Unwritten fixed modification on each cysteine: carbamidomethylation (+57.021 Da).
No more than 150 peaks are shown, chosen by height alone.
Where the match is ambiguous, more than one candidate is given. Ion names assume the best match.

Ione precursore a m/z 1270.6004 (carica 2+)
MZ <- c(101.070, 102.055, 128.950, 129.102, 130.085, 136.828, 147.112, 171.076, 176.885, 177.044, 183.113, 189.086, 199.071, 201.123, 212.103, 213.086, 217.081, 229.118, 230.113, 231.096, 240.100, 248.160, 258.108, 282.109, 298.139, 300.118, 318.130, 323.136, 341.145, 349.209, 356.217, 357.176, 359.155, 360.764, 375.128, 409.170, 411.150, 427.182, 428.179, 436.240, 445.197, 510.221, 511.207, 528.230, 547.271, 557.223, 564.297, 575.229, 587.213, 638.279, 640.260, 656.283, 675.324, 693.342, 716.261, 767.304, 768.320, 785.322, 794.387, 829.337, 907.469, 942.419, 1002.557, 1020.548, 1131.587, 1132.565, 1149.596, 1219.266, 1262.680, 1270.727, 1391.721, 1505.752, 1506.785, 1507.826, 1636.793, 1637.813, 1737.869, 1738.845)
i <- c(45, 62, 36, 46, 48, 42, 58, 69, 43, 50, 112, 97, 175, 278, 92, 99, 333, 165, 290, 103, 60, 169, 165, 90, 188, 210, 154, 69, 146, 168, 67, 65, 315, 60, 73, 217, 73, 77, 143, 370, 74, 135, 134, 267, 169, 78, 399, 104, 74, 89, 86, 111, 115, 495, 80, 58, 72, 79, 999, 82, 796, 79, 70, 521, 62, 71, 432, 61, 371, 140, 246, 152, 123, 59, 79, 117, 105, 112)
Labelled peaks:
ion	m/z
y1	147.112
y2	248.160
y3	349.209
y4	436.240
y5	564.297
y6	693.342
y7	794.387
y8	907.469
y9	1020.548
y10	1149.596
y11	1262.680
y12	1391.721
y13	1505.752
y14	1636.793
y15	1737.869
b2	229.118
b4	445.197
y1-H2O	129.102
y1-NH3	130.085
y5-NH3	547.271
y6-H2O	675.324
y10-H2O	1131.587
y10-NH3	1132.565
b3-H2O	298.139
b4-H2O	427.182
b5-H2O	528.230
b6-H2O	656.283
b7-H2O	785.322
a1	102.055
a2	201.123
internal-ST-H2O	171.076
internal-ST	189.086
internal-SE-H2O	199.071
internal-TQ-H2O	212.103
internal-ET-H2O	213.086
internal-SE	217.081
internal-TQ	230.113
internal-ET	231.096
internal-QE	258.108
internal-SET-H2O	300.118
internal-SET	318.130
internal-ETQ-H2O	341.145
internal-LEL	356.217
internal-NEL	357.176
internal-ETQ	359.155
imm(Q)	101.070
Candidates, best first:
1) EVSETQETMNELELLTEQSTTK, 0.99
Modifications: none | Molecular formula: C104H174N26O45S | Calculated mass: 2539.1847 Da | Backbone bonds with an ion: 17 of 21 | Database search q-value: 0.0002 | Measured neutral mass: 2539.186 Da | Residues the ladder does not order: E1-V2, S3-E4, T5-E7

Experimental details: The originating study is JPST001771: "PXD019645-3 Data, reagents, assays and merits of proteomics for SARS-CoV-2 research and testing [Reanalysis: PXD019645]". Sample conditions: material: cells. The sample was digested using trypsin. The mass spectrometer was Orbitrap Fusion Lumos.